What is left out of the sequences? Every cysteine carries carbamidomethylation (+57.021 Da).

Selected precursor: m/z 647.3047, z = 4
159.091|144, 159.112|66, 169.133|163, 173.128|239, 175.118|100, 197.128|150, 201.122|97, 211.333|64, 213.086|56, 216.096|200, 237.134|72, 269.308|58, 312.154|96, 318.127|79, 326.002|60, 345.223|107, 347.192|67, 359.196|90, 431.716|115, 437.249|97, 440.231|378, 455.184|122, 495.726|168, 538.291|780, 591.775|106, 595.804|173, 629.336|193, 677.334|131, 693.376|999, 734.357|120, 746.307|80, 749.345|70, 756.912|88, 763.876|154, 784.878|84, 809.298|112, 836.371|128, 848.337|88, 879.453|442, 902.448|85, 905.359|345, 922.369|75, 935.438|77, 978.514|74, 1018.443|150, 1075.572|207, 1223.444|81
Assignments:
- imm W, 159.091
- internal PV-CO, 169.133
- y1, 175.118
- internal PV, 197.128
- internal DP, 213.086
- internal TN, 216.096
- internal DPV, 312.154
- b2, 318.127
- y3, 345.223
- y6²⁺, 347.192
- y9³⁺, 359.196
- y7-NH3²⁺, 431.716
- y7²⁺, 440.231
- b3, 455.184
- y9²⁺, 538.291
- y10²⁺, 595.804
- y11²⁺, 677.334
- y6, 693.376
- y12²⁺, 734.357
- y13²⁺, 784.878
- b6, 848.337
- y7, 879.453
- b7, 905.359
- y8, 978.514
- b8, 1018.443
- y9, 1075.572
ID: MWHYTEGITNYDPVWPNHGIR (prob. 0.99)
Mods: none; Calculated mass: 2585.1910 Da; Precursor error: -0.5 ppm; Matched intensity: 72%; Bonds covered: 14 of 20; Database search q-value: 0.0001; Source protein: KsdD-like steroid dehydrogenase MSMEG_5835 (MSMEG_5835, A0R4H4); Position in protein: 273-293; Neutral mass: 2585.190 Da; Residues the ladder does not order: M1-W2, Y4-E6, P16-H18, G19-I20

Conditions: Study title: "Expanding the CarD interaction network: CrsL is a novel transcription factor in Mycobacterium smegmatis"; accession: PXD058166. The sample is from Mycolicibacterium smegmatis. Recorded for this sample: material: cells; genotype: ApeB-FLAG; treatment: anhydrotetracycline induction; dose: 10 ng/mL anhydrotetracycline; time: stationary phase (24 h); medium: Middlebrook 7H9 with 0.2% glycerol and 0.05% Tween 80; extract: anti-FLAG immunoprecipitation eluate. Protease used: trypsin. Acquisition: HCD on Orbitrap Fusion Lumos.